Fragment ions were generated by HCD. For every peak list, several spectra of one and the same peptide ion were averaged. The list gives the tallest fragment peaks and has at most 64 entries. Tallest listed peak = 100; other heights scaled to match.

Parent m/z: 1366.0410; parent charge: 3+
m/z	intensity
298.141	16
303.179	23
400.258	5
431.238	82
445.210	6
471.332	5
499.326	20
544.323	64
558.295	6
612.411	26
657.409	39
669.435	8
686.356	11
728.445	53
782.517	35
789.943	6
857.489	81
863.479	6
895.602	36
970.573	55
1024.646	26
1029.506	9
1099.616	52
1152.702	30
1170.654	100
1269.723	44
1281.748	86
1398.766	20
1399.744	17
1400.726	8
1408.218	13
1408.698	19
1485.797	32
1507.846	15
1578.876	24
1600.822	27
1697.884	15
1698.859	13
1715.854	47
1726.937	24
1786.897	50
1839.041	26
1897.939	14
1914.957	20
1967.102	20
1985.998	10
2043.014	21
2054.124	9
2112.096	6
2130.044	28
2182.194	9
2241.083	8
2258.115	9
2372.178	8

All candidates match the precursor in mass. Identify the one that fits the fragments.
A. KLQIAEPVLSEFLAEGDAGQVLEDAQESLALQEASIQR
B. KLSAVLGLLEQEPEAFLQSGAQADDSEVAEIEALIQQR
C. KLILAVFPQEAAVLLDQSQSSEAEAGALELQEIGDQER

It is B, KLSAVLGLLEQEPEAFLQSGAQADDSEVAEIEALIQQR.

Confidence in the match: secure
Annotated peaks: y2 at 303.179 | y3 at 431.238 | y4 at 544.323 | y5 at 657.409 | y6 at 728.445 | y7 at 857.489 | y8 at 970.573 | y9 at 1099.616 | y10 at 1170.654 | y11 at 1269.723 | y12 at 1398.766 | y13 at 1485.797 | y14 at 1600.822 | y15 at 1715.854 | y16 at 1786.897 | y17 at 1914.957 | y18 at 1985.998 | y19 at 2043.014 | y20 at 2130.044 | y21 at 2258.115 | b4 at 400.258 | b5 at 499.326 | b6 at 612.411 | b7 at 669.435 | b8 at 782.517 | b9 at 895.602 | b10 at 1024.646 | b11 at 1152.702 | b12 at 1281.748 | b14 at 1507.846 | b15 at 1578.876 | b15++ at 789.943 | b16++ at 863.479 | b17 at 1839.041 | b18 at 1967.102 | b19 at 2054.124 | b21 at 2182.194 | y17-NH3 at 1897.939 | y21-NH3 at 2241.083 | a5 at 471.332 | internal PEA at 298.141 | internal PEAF at 445.210 | internal PEAFL at 558.295 | internal PEAFLQ at 686.356